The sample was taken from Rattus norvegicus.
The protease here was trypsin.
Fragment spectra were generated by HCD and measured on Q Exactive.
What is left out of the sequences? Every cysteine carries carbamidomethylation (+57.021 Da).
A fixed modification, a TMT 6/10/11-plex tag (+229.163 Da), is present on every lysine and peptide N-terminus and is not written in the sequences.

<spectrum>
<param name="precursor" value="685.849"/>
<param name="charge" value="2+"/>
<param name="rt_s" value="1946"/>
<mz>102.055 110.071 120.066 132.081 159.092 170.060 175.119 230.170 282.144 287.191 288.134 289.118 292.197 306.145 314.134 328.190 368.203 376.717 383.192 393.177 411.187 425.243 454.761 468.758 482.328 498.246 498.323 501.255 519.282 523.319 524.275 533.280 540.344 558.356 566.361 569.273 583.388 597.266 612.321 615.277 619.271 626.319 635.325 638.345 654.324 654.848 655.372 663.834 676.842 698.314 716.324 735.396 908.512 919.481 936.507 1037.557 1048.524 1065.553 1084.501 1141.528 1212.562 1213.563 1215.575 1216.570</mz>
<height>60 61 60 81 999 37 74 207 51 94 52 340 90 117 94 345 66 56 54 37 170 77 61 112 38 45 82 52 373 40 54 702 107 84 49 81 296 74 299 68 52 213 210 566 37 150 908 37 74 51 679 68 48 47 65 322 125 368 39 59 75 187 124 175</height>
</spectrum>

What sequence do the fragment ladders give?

Charge 2+ and m/z 685.849 put the neutral mass of the precursor at 1369.683 Da.

y ladder (C-terminus first), start = water + proton (19.018):
y1 120.066: +101.048 = T
y2 306.145: +186.079 = W
y? 619.271: +313.126 = a stretch of undetermined residues
y? 716.324: +97.053 = P
y? 1084.501: +368.177 = a stretch of undetermined residues
Spacing between the final y ion and MH+: 286.19 = G with the terminal +229.16

b ladder (N-terminus first), start = proton (1.007):
b1 287.191: +286.184 = G with the terminal +229.16
b3 540.344: +253.153 = a gap consistent with P + R
b4 655.372: +115.028 = D
b? 936.507: +281.135 = a stretch of undetermined residues
b? 1065.553: +129.046 = E
(MH+ - H2O) less the final b ion: 287.13 = a gap consistent with M + R, or T + W

From b 936.507, y 619.271 and the neutral mass: 184.08 = a gap consistent with P + S

These singly charged ions give only part of the sequence: G<gap 253.153>DP<gap 184.08>EWT.

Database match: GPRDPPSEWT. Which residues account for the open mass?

253.153 = PR (calculated 253.154)
184.08 = PS (calculated 184.085)
The whole peptide comes to 1369.683 Da, against 1369.683 measured.

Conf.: near certain
Peak annotations: 102.055 (y1-H2O); 120.066 (y1); 159.092 (immonium W); 230.170 (whole tag); 282.144 (internal PPS); 287.191 (b1); 288.134 (y2-H2O); 306.145 (y2); 314.134 (internal PSE); 368.203 (b5-NH3 2+); 376.717 (b5 2+); 411.187 (internal PPSE); 425.243 (b6 2+); 468.758 (b7 2+); 523.319 (b3-NH3); 524.275 (b8-H2O 2+); 533.280 (b8 2+); 540.344 (b3); 597.266 (internal PPSEW); 619.271 (y5); 626.319 (b9 2+); 638.345 (b4-NH3); 655.372 (b4); 676.842 (p-H2O 2+); 698.314 (y6-H2O); 716.324 (y6); 735.396 (b5-NH3); 908.512 (a7); 919.481 (b7-NH3); 936.507 (b7); 1037.557 (a8); 1048.524 (b8-NH3); 1065.553 (b8); 1084.501 (y9)